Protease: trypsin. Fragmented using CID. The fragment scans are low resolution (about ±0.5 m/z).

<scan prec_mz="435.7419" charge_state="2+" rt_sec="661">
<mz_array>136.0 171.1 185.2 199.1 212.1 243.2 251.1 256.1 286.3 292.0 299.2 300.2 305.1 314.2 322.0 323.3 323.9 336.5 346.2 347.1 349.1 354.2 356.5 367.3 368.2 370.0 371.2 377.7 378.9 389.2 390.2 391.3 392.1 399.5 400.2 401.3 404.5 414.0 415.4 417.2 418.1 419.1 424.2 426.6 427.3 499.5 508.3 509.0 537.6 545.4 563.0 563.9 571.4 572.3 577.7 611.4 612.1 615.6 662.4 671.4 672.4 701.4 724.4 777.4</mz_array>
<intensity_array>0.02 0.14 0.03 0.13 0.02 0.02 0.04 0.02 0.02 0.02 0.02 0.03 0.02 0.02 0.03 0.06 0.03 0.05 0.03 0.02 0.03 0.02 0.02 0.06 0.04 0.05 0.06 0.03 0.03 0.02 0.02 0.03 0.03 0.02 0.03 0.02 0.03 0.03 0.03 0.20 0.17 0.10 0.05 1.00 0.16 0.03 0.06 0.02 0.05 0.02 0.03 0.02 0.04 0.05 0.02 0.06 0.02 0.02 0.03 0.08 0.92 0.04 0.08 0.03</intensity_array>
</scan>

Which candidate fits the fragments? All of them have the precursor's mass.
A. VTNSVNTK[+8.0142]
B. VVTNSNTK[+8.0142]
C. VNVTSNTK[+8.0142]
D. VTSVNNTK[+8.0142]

VVTNSNTK[+8.0142], option B.

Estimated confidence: 85%
Peaks accounted for:
a2 171.1
b2 199.1
b3 300.2
precursor-H2O(2+) 426.6
y5 571.4
y6 672.4